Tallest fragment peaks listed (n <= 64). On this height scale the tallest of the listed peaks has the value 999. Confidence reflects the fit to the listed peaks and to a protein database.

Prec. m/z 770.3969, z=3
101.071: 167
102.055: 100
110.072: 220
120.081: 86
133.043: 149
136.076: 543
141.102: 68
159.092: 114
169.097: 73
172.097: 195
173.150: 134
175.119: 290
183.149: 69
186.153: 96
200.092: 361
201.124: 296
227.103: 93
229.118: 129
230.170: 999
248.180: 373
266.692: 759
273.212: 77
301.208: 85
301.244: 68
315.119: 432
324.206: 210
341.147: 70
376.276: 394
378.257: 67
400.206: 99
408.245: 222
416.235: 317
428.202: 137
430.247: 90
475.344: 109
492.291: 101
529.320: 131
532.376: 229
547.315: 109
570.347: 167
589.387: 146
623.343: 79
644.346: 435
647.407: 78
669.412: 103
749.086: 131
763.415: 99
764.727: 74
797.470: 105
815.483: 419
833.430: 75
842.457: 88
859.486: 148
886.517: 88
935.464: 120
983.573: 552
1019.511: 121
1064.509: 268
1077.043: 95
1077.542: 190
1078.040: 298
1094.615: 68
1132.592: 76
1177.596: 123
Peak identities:
mz,ion
175.12,y1
532.38,y2
266.69,y2^2
647.41,y3
324.21,y3^2
859.49,y5
430.25,y5^2
1019.51,y6
1132.59,y7
623.34,y8^2
833.43,y11^2
301.21,b1
416.24,b2
529.32,b3
644.35,b4
935.46,b6
1064.51,b7
1177.60,b8
842.46,y5-NH3
273.21,a1
764.73,precursor-NH3^3
101.07,imm Q
102.06,imm E
133.04,imm C(cam)
136.08,imm Y
230.17,whole tag
Best hit: [TMT6plex]-ADLDQYELLC[Carbamidomethyl]PDN[Deamidated]K[TMT6plex]R, almost certain, 99%
PTMs: a TMT 6/10/11-plex tag on the N-terminus, carbamidomethylation on C10, deamidation on N13 and a TMT 6/10/11-plex tag on K14; Theoretical neutral mass: 2308.1775 Da; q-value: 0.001; Observed mass: 2308.169 Da

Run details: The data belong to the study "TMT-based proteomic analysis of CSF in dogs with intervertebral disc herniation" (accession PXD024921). Sample: Canis lupus familiaris. Recorded for this sample: material: cerebrospinal fluid; multiplexed groups: intervertebral disc herniation and healthy control, with pooled internal standard. The protein sample was treated with trypsin for digestion. The spectra were recorded on Q Exactive Plus.